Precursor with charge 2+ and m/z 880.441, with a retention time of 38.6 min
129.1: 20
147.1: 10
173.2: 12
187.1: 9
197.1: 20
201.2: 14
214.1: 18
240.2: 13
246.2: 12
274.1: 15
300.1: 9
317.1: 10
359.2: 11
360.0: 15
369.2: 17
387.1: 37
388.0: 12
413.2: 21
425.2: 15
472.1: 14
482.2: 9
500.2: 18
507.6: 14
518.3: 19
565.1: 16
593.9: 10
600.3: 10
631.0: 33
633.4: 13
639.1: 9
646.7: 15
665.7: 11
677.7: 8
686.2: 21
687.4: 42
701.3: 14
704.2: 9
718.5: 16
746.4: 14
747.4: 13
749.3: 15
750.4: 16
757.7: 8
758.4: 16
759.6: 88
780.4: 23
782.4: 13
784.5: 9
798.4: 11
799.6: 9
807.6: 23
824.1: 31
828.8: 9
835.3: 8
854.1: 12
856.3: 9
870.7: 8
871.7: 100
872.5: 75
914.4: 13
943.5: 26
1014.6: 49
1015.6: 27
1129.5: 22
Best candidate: LSGELMDAANNRGNAVK, probability 0.99
Theoretical neutral mass: 1758.8683 Da | Explained intensity: 54% | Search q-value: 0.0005 | Precursor neutral mass: 1758.867 Da | Residues whose order the peaks leave open: G3-E4, N11-N14
Annotation:
147.1: y1
246.2: y2
317.1: y3
758.4: y7
872.5: y8
943.5: y9
1014.6: y10
1129.5: y11
631.0: y12^2
687.4: y13^2
780.4: y15^2
824.1: y16^2
201.2: b2
387.1: b4
500.2: b5
746.4: b7
129.1: y1-H2O
300.1: y3-NH3
413.2: y4-H2O
240.2: b3-H2O
369.2: b4-H2O
482.2: b5-H2O
359.2: a4
871.7: p-H2O^2
388.0: b4 iso1
1015.6: y10 iso1

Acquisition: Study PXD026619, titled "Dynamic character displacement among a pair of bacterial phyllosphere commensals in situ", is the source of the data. Species in the dataset: Rhizobium sp. Leaf68 and Sphingomonas sp. Leaf257. The protease used was trypsin. Note that the data were acquired on Orbitrap Fusion with HCD fragmentation. Low-resolution MS/MS; allow 0.5 m/z on fragment masses.